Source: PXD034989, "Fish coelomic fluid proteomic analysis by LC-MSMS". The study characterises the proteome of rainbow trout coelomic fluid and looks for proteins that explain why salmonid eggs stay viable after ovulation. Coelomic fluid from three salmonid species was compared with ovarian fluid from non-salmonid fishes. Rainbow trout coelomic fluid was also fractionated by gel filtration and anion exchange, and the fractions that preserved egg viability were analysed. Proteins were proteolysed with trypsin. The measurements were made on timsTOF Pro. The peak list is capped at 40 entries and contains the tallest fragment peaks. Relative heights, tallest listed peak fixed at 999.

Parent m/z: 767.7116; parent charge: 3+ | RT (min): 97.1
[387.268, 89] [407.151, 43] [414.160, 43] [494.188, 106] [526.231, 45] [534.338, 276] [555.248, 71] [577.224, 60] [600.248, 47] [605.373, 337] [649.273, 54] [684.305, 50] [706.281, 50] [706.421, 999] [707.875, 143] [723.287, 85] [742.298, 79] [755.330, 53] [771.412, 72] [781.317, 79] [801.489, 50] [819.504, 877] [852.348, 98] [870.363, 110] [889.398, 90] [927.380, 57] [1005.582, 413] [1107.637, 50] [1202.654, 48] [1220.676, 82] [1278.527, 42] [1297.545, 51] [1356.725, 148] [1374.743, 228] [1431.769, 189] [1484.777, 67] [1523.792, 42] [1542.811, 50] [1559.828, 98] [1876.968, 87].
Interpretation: DGAYSTFGAGPGNTWLTAFVLR (99%)
Mods: none
Molecular formula: C106H153N27O31
Calculated monoisotopic mass: 2300.1226 Da
Interpreted peaks: 387.27 y3; 534.34 y4; 605.37 y5; 706.42 y6; 819.50 y7; 1005.58 y8; 1220.68 y10; 1374.74 y12; 1431.77 y13; 1559.83 y15; 407.15 b4; 494.19 b5; 742.30 b7; 870.36 b9; 927.38 b10; 801.49 y7-18; 1202.65 y10-18; 1356.73 y12-18; 707.88 y13-17(2+); 1542.81 y15-17; 771.41 y15-18(2+); 1876.97 y18-18; 577.22 b6-18; 781.32 b8-18; 852.35 b9-18; 1278.53 b14-18